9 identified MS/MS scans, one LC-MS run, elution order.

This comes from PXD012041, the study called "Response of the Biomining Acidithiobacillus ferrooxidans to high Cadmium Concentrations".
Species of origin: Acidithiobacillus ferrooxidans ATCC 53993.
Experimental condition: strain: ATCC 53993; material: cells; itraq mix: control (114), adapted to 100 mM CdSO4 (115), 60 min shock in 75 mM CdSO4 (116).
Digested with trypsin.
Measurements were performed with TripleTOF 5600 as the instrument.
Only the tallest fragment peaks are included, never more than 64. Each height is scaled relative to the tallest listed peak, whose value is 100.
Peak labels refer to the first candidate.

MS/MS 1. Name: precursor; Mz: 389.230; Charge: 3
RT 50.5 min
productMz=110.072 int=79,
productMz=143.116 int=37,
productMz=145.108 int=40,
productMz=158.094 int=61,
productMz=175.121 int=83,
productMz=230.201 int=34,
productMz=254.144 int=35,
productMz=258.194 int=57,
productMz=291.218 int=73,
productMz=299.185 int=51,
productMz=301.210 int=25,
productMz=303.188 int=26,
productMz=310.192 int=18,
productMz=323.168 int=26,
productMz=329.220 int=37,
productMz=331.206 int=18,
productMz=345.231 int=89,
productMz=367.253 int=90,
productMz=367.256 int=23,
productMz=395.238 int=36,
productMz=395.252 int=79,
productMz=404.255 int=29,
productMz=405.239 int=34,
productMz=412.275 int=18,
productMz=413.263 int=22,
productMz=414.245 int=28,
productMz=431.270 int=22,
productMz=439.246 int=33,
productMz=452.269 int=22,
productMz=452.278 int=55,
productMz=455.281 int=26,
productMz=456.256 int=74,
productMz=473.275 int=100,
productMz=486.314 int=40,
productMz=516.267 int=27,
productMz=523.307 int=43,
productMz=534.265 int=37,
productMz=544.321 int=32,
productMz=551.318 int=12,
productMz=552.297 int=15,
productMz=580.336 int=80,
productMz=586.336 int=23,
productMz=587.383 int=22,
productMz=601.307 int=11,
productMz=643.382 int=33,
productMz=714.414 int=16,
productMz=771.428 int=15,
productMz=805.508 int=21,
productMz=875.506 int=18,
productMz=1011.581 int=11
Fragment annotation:
175.12 y1 +R
345.23 y3 +GL
473.28 y4 +Q
643.38 y6 +GL
714.41 y7 +A
258.19 b1 +(+144.10)-I
395.25 b2 +H
452.28 b3 +G
523.31 b4 +A
580.34 b5 +G
158.09 y1-NH3
456.26 y4-NH3
230.20 a1
367.26 a2
110.07 imm. H
145.11 intact tag
Candidate: (+144.10)-IHGAGLQGLR, 99%

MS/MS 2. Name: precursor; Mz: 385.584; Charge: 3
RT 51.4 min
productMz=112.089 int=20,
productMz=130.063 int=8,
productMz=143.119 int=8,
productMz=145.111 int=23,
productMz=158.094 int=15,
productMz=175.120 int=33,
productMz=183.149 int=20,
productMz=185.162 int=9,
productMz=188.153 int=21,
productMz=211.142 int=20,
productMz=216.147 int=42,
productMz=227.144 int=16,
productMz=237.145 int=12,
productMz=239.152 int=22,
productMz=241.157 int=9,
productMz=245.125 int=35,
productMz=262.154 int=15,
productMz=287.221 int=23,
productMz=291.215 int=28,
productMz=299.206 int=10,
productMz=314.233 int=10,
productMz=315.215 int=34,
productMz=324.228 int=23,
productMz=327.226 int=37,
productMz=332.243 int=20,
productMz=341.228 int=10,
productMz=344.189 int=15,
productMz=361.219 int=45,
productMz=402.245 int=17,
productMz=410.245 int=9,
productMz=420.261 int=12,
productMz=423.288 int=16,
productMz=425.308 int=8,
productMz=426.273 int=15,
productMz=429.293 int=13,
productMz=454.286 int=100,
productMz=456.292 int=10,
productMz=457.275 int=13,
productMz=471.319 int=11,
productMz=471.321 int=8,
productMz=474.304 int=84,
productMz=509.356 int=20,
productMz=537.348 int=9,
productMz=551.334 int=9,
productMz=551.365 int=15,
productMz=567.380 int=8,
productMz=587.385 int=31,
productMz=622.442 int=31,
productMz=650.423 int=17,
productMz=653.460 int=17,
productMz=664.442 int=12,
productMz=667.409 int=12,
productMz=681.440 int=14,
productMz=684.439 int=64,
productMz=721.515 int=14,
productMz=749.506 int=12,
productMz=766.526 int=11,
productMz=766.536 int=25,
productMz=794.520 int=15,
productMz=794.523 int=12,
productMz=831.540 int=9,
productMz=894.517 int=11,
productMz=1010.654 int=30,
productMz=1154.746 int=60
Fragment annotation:
175.12 y1 +R
262.15 y2 +S
361.22 y3 +V
474.30 y4 +L
587.39 y5 +I
684.44 y6 +P
216.15 b1 +(+144.10)-A
315.22 b2 +V
471.32 b3 +R
681.44 b5 +PI
341.23 b5^2+
794.52 b6 +L
158.09 y1-NH3
245.13 y2-NH3
344.19 y3-NH3
456.29 y4-H2O
457.28 y4-NH3
667.41 y6-NH3
454.29 b3-NH3
551.33 b4-NH3
188.15 a1
287.22 a2
653.46 a5
1154.75 prec
183.15 int(PI-CO)
211.14 int(PI)
324.23 int(PIL)
145.11 intact tag
Candidate: (+144.10)-AVRPILVSR, 99%

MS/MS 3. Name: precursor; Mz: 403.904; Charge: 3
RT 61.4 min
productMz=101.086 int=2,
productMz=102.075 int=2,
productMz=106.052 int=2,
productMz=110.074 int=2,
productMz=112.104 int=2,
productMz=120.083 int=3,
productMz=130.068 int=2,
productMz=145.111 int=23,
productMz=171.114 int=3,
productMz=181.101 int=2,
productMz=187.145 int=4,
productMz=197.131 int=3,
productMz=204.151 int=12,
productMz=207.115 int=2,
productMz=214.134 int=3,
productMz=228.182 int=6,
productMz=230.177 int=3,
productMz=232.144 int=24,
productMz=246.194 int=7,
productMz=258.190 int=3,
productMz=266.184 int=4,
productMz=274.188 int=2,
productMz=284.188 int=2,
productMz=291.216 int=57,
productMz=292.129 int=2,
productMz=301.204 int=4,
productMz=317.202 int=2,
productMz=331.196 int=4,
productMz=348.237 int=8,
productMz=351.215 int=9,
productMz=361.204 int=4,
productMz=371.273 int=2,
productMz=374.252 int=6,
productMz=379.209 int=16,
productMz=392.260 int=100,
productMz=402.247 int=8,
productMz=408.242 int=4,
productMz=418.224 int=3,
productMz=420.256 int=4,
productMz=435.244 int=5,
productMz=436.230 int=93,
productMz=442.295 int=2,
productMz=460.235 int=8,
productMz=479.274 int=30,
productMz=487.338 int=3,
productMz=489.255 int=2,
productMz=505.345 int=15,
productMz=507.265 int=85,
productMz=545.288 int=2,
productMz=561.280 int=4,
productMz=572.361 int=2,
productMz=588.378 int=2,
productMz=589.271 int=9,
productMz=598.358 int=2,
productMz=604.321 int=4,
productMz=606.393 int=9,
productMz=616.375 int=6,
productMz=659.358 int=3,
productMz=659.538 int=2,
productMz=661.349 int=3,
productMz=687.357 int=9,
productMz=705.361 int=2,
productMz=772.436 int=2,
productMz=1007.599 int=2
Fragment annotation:
291.22 y1 +K(+144.10)
392.26 y2 +T
505.35 y3 +I
606.39 y4 +T
232.14 b1 +(+144.10)-S
379.21 b2 +F
436.23 b3 +G
507.27 b4 +A
604.32 b5 +P
705.36 b6 +T
274.19 y1-NH3
374.25 y2-H2O
487.34 y3-H2O
588.38 y4-H2O
361.20 b2-H2O
418.22 b3-H2O
489.26 b4-H2O
687.36 b6-H2O
351.22 a2
408.24 a3
479.27 a4
120.08 imm. F
145.11 intact tag
Candidate: (+144.10)-SFGAPTITK(+144.10), 99%

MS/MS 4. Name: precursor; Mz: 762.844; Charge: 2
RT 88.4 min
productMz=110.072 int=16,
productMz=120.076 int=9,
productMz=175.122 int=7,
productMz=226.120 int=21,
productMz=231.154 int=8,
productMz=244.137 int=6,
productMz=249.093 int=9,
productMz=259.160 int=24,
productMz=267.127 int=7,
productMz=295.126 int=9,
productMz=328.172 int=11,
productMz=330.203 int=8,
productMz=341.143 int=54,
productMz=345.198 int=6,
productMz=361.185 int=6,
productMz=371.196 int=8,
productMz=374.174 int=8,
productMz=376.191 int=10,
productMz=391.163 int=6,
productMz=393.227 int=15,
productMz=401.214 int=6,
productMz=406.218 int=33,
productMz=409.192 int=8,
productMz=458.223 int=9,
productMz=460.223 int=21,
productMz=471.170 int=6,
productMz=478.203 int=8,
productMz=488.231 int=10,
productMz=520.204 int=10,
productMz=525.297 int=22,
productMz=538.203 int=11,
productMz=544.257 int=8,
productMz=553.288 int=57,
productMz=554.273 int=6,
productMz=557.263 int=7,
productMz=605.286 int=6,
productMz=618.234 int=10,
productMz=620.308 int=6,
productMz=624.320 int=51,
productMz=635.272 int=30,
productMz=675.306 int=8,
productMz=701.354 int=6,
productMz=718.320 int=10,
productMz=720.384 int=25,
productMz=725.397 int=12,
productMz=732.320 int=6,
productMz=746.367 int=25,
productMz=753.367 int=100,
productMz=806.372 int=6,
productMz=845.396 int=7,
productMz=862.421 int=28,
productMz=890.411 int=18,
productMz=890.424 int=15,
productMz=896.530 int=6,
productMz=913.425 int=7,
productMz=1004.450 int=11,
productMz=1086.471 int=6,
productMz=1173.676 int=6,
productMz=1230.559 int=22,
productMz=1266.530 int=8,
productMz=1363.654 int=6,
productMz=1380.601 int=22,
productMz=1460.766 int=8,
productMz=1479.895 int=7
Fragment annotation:
295.13 y2 +FE
538.20 y4 +QD
635.27 y5 +P
1266.53 y10
406.22 b2 +(+144.10)-NF
553.29 b3 +F
624.32 b4 +A
753.37 b5 +E
890.42 b6 +H
1230.56 b9 +PQD
520.20 y4-H2O
618.23 y5-NH3
231.15 a1
525.30 a3
226.12 int(PQ)
341.14 int(PQD)
478.20 int(HPQD)
110.07 imm. H
Candidate: (+144.10)-NFFAEHPQDFE, 99%

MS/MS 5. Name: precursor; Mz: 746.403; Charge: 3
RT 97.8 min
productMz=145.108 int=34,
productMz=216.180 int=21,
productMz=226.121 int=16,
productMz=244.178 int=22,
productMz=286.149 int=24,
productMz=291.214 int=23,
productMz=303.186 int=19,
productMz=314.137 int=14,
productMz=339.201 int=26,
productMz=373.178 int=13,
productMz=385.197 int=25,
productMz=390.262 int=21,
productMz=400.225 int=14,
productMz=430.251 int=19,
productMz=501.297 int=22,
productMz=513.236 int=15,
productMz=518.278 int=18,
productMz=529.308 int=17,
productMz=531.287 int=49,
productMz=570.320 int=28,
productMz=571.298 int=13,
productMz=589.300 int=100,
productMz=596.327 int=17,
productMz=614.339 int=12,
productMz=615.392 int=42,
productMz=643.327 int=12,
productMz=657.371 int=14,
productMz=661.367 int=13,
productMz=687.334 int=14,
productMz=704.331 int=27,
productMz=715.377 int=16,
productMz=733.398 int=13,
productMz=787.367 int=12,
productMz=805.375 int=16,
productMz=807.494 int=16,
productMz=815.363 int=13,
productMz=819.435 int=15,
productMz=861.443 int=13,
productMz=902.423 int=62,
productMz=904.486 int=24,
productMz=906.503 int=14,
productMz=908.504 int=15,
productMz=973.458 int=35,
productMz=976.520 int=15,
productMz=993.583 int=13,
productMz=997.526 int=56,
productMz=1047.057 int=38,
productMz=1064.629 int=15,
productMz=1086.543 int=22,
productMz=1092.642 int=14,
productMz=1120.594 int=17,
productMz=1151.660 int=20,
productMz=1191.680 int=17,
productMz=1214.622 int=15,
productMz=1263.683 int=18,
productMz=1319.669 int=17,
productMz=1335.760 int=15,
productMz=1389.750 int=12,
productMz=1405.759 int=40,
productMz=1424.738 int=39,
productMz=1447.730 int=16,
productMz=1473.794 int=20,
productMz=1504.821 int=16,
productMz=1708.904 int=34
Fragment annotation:
518.28 y6
589.30 y7 +A
704.33 y8 +D
805.38 y9 +T
902.42 y10 +P
973.46 y11 +A
1086.54 y12 +I
1214.62 y13 +Q
1424.74 y15 +PL
819.44 y17^2+ +GR
1708.90 y18 +A
904.49 y19^2+ +V
997.53 y20^2+ +W
244.18 b1 +(+144.10)-V
430.25 b2 +W
657.37 b5 +VAG
1151.66 b9
286.15 y3-NH3
373.18 y4-NH3
571.30 y7-H2O
787.37 y9-H2O
216.18 a1
339.20 int(PLQ)
145.11 intact tag
Candidate: (+144.10)-VWVAGRPLQIAPTDAGASAGR, 99%

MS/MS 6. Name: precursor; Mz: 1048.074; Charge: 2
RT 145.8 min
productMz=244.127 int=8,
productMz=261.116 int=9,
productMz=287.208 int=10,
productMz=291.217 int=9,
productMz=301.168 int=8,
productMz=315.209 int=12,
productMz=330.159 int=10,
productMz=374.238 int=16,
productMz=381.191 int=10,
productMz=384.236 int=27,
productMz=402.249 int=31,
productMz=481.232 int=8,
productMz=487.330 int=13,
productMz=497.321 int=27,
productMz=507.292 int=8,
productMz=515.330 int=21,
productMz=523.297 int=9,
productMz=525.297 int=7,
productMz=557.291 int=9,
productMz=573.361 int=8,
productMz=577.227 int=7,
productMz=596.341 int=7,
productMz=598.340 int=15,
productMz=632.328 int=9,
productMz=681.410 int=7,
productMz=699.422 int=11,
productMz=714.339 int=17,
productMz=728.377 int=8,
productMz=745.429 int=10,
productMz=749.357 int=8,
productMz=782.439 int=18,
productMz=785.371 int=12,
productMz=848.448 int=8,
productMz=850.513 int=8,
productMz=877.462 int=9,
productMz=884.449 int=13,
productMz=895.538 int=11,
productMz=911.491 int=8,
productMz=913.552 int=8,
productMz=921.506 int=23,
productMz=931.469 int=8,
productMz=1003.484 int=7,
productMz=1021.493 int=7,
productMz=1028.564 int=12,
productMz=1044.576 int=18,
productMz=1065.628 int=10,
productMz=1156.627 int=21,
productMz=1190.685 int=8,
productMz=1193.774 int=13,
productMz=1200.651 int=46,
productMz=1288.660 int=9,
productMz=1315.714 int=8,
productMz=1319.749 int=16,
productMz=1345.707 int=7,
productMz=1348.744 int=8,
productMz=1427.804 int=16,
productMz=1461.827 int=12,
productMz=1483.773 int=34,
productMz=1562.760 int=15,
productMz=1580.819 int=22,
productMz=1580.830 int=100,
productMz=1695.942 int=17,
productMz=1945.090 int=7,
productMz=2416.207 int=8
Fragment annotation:
632.33 y5
745.43 y6 +I
1044.58 y9 +GLE
1200.65 y11 +GV
1483.77 y14 +PAD
1580.83 y15 +P
315.21 b2 +(+144.10)-GL
402.25 b3 +S
515.33 b4 +L
384.24 b3-H2O
497.32 b4-H2O
Candidate: (+144.10)-GLSLPPADGVGLEILQESR, 90%

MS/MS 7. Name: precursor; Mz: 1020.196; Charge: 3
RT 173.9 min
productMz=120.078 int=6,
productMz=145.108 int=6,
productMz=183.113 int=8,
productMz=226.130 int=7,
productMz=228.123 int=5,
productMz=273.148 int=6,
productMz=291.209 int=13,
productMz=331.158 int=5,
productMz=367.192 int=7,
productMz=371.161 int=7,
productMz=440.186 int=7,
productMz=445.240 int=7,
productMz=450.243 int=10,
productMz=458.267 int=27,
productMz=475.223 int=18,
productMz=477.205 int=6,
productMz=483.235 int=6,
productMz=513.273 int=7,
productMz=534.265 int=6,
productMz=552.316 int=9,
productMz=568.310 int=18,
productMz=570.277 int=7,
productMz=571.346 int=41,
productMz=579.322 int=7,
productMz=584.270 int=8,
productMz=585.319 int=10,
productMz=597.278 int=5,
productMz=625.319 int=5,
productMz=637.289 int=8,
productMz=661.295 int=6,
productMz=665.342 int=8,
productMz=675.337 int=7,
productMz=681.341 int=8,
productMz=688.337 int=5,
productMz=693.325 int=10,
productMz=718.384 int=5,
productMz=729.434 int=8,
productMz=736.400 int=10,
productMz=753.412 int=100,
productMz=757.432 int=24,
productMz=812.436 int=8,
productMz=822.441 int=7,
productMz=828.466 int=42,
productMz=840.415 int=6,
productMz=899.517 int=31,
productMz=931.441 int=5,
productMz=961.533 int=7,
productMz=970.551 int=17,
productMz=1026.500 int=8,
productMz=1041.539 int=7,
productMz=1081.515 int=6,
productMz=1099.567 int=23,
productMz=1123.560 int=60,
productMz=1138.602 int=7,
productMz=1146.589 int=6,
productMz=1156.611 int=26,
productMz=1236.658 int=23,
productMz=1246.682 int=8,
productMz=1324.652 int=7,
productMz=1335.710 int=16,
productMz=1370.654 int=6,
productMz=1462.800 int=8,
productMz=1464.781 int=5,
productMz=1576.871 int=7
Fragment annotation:
753.41 y7
1026.50 y10 +SAD
1123.56 y11 +P
1236.66 y12 +L
1335.71 y13 +V
1576.87 y15 +LQ
458.27 b3 +(+144.10)-LAE
571.35 b4 +L
757.43 b5 +W
828.47 b6 +A
899.52 b7 +A
970.55 b8 +A
1099.57 b9 +E
1156.61 b10 +G
568.31 y5-NH3
736.40 y7-NH3
1138.60 b10-H2O
1464.78 b14-H2O
729.43 a5
145.11 intact tag
Candidate: (+144.10)-LAELWAAAEGPAGTLQVLPSADPAPLAER, 90%

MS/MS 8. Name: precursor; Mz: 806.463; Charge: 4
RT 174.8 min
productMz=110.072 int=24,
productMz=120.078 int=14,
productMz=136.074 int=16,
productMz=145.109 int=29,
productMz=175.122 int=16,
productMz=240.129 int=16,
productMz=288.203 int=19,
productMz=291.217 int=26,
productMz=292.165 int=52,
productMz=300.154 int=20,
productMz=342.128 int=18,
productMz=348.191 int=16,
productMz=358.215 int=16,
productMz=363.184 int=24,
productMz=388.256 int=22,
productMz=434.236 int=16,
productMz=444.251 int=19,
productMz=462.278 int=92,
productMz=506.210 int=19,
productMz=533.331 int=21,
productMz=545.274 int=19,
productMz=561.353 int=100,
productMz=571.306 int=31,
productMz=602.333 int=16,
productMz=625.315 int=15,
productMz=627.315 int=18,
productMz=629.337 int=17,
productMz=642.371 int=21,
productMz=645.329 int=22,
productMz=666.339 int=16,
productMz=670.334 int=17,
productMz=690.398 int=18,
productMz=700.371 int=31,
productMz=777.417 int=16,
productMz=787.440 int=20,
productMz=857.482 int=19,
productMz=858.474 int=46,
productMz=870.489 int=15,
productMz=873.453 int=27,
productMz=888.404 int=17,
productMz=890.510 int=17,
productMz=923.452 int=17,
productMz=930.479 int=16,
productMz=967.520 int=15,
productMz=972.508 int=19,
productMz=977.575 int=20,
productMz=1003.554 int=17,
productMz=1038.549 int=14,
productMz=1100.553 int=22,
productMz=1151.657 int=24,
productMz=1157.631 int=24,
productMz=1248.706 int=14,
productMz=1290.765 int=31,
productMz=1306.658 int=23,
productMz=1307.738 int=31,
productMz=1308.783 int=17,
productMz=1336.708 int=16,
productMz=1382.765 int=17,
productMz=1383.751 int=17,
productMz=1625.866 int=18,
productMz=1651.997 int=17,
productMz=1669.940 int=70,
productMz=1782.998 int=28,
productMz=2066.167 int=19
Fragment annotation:
175.12 y1 +R
288.20 y2 +L
571.31 y5 +PGE
1669.94 y16
1783.00 y17 +L
462.28 b3 +(+144.10)-FVA
561.35 b4 +V
858.47 b7 +PAE
1157.63 b10 +LGE
1248.71 b24^2+
967.52 y9-NH3
1290.77 y12-NH3
300.15 int(ELG)
110.07 imm. H
120.08 imm. F
145.11 intact tag
Candidate: (+144.10)-FVAVPAELGEIGILPGHAPLLSGLRPGELR, 90%

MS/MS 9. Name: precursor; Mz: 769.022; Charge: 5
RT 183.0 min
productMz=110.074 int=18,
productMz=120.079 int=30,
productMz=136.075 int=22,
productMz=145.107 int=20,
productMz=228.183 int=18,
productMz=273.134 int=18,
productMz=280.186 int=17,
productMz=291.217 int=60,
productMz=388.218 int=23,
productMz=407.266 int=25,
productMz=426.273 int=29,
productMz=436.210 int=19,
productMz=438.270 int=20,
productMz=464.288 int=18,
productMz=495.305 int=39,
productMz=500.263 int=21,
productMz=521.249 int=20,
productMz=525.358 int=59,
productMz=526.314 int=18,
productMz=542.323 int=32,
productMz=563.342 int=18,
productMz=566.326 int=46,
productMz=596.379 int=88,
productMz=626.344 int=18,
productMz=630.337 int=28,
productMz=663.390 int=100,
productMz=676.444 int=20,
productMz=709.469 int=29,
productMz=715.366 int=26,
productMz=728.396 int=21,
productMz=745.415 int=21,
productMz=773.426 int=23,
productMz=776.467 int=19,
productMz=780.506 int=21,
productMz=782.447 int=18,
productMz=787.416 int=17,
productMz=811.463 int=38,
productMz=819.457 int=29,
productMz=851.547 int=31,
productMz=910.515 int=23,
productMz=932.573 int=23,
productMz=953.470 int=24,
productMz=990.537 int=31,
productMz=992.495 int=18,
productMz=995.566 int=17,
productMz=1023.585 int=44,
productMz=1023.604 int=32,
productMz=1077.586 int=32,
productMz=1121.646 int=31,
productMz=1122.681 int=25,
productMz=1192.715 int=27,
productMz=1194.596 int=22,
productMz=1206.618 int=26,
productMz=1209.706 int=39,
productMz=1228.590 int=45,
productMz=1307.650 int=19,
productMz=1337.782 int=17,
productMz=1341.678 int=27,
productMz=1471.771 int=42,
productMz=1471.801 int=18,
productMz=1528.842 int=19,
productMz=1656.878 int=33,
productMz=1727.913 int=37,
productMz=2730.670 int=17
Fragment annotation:
291.22 y1 +K(+144.10)
495.31 y3 +GF
663.39 y5 +PA
776.47 y6 +L
438.27 y7^2+ +V
932.57 y8 +G
811.46 b7
910.52 b8 +V
1023.60 b9 +I
1122.68 b10 +V
1209.71 b11 +S
1471.80 b13 +FD
1528.84 b14 +G
1656.88 b15 +Q
1727.91 b16 +A
407.27 int(PPLV)
464.29 int(PPLVG)
120.08 imm. F
136.08 imm. Y
Candidate: (+144.10)-AGLRPGDVIVSFDGQAIYNSGQLPPLVGVLPAGFK(+144.10), 90%
Further peaks fit a co-eluting peptide: (+144.10)-APIVAIAAFTESGSTALWLSR (3+), giving b6 709.47, b7 780.51, b8 851.55, y9 990.54, y11 1206.62, y12 1307.65